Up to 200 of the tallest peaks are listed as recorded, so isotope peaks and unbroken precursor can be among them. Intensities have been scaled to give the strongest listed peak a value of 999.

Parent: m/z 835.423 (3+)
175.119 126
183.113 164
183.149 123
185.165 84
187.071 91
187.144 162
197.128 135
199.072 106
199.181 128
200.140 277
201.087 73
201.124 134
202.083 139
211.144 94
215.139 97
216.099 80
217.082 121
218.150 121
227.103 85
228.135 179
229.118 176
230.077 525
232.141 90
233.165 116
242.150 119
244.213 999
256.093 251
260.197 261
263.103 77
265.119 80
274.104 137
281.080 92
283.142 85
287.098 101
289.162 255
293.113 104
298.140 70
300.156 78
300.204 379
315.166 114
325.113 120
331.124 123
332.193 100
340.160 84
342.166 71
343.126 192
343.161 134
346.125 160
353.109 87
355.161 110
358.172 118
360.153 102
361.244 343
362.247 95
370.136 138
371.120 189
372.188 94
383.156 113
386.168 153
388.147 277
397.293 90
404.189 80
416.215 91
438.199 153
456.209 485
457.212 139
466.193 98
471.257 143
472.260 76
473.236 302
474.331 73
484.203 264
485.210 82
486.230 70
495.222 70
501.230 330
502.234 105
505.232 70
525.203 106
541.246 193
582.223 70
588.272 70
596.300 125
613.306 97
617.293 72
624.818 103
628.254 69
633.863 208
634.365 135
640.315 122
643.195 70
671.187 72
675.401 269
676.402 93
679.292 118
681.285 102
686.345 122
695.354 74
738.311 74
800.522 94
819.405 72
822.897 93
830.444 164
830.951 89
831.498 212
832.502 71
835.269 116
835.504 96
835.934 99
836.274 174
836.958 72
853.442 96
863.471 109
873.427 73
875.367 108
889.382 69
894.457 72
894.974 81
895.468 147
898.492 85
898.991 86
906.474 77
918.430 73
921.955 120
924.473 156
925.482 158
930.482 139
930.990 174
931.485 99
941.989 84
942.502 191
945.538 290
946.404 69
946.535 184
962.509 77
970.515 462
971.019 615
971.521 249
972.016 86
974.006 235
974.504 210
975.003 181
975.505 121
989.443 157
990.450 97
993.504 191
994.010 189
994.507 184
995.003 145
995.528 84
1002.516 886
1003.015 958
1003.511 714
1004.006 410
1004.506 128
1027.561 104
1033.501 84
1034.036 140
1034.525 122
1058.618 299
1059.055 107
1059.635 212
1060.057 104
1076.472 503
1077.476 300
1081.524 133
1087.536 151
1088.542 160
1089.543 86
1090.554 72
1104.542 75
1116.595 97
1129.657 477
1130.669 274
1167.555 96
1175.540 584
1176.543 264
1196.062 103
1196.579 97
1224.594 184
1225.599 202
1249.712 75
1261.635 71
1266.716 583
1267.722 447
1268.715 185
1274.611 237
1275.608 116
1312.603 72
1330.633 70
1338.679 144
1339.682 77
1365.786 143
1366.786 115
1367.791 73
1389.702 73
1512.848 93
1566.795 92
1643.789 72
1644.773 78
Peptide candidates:
1) GTDNLGSAEM(+15.99)FVHALNGVSNITLK (confident, 99%)
Calculated monoisotopic mass: 2503.2377 Da; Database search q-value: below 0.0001; Order not fixed by the main ion series: G1-D3, G17-V18, S19-N20, L23-K24
Assigned peaks:
260.197	y2+
361.244	y3+
474.331	y4+
675.401	y6+
831.498	y8+
945.538	y9+
1058.618	y10+
1129.657	y11+
1266.716	y12+
633.863	y12++
1365.786	y13+
1512.848	y14+
830.444	y15++
894.974	y16++
930.482	y17++
974.006	y18++
1002.516	y19++
1059.055	y20++
274.104	b3+
388.147	b4+
501.230	b5+
898.492	y17-CH4SO++
970.515	y19-CH4SO++
993.504	y19-H2O++
256.093	b3-H2O+
370.136	b4-H2O+
371.120	b4-NH3+
484.203	b5-NH3+
628.254	b7-NH3+
679.292	b13-H2O++
360.153	a4+
473.236	a5+
216.099	int. GSA
315.166	int. SNI
331.124	int. TDN
343.161	int. DNL
358.172	int. NGVS
372.188	int. NLGS
416.215	int. SNIT
362.247	y3+ M+1
485.210	b5-NH3+ M+1
502.234	b5+ M+1
634.365	y12++ M+1
676.402	y6+ M+1
830.951	y15++ M+1
832.502	y8+ M+1
895.468	y16++ M+1
898.991	y17-CH4SO++ M+1
930.990	y17++ M+1
931.485	y17++ M+2
946.535	y9+ M+1
971.019	y19-CH4SO++ M+1
971.521	y19-CH4SO++ M+2
972.016	y19-CH4SO++ M+3
974.504	y18++ M+1
975.003	y18++ M+2
975.505	y18++ M+3
994.010	y19-H2O++ M+1
994.507	y19-H2O++ M+2
995.003	y19-H2O++ M+3
1003.015	y19++ M+1
1003.511	y19++ M+2
1004.006	y19++ M+3
1130.669	y11+ M+1
1267.722	y12+ M+1
1268.715	y12+ M+2
1366.786	y13+ M+1
1367.791	y13+ M+2

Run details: Source organism: Entamoeba histolytica HM-1:IMSS. Recorded for this sample: strain: HM-1:IMSS; material: trophozoites; genotype: HA-EhRacM overexpression; treatment: DSP crosslinking; medium: BIS medium; extract: anti-HA co-immunoprecipitation eluate. The proteins had been digested by trypsin. Instrument of acquisition: Orbitrap Fusion Lumos.